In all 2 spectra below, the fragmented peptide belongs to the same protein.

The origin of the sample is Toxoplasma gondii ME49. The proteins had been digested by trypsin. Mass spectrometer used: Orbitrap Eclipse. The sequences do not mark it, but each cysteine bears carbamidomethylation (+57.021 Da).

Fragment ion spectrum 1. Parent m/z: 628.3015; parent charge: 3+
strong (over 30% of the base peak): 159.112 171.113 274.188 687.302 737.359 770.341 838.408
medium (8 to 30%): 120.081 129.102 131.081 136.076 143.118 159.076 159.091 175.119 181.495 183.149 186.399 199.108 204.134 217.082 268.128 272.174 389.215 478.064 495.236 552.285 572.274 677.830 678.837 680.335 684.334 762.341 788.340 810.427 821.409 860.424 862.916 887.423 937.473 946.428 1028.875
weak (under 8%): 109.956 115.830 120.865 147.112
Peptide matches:
#1 SAPPEFTDTVTGQYDVR	near certain
Peak identities:
120.08: imm. F
131.08: a2
136.08: imm. Y
159.08: b2
175.12: y1
217.08: int(TD)
268.13: y4-NH3 2+
274.19: y2
389.22: y3
552.29: y4
572.27: int(PPEFT)
680.34: y5
687.30: int(PPEFTD)
737.36: y6
838.41: y7
862.92: y15 2+
937.47: y8
946.43: b9

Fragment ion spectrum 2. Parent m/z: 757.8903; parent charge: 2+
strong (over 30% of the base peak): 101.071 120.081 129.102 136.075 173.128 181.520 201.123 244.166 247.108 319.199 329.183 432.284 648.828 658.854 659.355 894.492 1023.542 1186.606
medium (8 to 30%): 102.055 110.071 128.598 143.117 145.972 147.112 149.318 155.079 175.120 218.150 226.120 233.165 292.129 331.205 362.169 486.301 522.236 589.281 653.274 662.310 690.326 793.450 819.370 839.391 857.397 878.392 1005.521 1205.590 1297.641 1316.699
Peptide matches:
#1 SLQYETDFVLTAK	near certain
Peak identities:
101.07: imm. Q
102.06: imm. E
120.08: imm. F
129.10: y1-H2O
136.08: imm. Y
147.11: y1
173.13: a2
201.12: b2
218.15: y2
292.13: int(QY)
319.20: y3
329.18: b3
331.21: y6-NH3 2+
362.17: int(DFV)
432.28: y4
648.83: y11-H2O 2+
793.45: y7
894.49: y8
1005.52: y9-H2O
1023.54: y9
1186.61: y10
1297.64: b11

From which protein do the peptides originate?
S15 sporozoite-expressed protein (TGME49_202390, S8F9B5).

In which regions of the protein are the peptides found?
SAPPEFTDTVTGQYDVR (70-86), SLQYETDFVLTAK (267-279).

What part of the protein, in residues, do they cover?
30 of 587 amino acid residues (5%).